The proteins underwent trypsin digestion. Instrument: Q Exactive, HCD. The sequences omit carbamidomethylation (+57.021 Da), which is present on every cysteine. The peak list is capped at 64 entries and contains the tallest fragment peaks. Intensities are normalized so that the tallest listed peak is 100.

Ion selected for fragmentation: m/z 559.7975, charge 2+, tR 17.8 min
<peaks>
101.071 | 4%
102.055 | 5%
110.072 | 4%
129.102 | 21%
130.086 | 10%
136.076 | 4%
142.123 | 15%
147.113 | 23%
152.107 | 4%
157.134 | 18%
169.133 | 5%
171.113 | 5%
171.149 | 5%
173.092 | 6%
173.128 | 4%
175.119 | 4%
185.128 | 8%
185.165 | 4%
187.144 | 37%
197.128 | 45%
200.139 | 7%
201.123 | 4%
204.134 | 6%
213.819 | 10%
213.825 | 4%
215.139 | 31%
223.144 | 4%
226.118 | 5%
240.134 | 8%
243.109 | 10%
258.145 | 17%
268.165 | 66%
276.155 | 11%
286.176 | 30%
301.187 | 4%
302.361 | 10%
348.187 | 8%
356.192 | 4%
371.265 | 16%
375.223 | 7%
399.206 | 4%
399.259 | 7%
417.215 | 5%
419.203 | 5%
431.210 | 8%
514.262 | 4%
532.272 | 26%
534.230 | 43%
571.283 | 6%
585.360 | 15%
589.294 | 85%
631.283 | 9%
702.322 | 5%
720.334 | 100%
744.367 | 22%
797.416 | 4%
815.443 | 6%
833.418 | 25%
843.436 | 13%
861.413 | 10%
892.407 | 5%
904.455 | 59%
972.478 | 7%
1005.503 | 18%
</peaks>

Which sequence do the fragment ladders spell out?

Given a precursor m/z of 559.7975 and a charge of 2+, the neutral mass equals 1117.580 Da.

y ions in order from the C-terminus, measured from water plus a proton (19.018):
y1 147.113: +128.095 = K
y2 204.134: +57.021 = G
y4 348.187: +144.053 = a mass that would fit G + S
y6 532.272: +184.085 = a mass that would fit P + S
y7 589.294: +57.022 = G
y8 720.334: +131.040 = M
y9 833.418: +113.084 = L/I
y10 904.455: +71.037 = A
y11 1005.503: +101.048 = T
Last y ion to whole peptide (MH+): 113.08 = L/I

The b ions, taken from the N-terminus, build up from a proton (1.007):
b2 215.139: +214.132 = a mass that would fit L/I + T
b3 286.176: +71.037 = A
b4 399.259: +113.083 = L/I
b(n) 972.478: +573.219 = unidentified residues
From the final b ion to the whole peptide (MH+ minus water): 128.10 = K

Together the steps give LTALMG(184.085 Da)(144.053 Da)GK, with each open stretch written as its mass. Each L may be isoleucine.

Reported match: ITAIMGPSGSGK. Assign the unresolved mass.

- PS: calculated 184.085, observed 184.085
- GS: calculated 144.053, observed 144.053
The peptide's calculated mass is 1117.580 Da.

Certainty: high
Peaks accounted for:
| m/z | ion |
|---|---|
| 147.113 | y1 |
| 204.134 | y2 |
| 348.187 | y4 |
| 532.272 | y6 |
| 589.294 | y7 |
| 720.334 | y8 |
| 833.418 | y9 |
| 417.215 | y9^2 |
| 904.455 | y10 |
| 1005.503 | y11 |
| 215.139 | b2 |
| 286.176 | b3 |
| 399.259 | b4 |
| 972.478 | b11 |
| 129.102 | y1-H2O |
| 130.086 | y1-NH3 |
| 514.262 | y6-H2O |
| 571.283 | y7-H2O |
| 702.322 | y8-H2O |
| 197.128 | b2-H2O |
| 268.165 | b3-H2O |
| 187.144 | a2 |
| 371.265 | a4 |
| 157.134 | int. AI-CO |
| 173.092 | int. TA |
| 185.128 | int. AI |
| 399.206 | int. IMGP |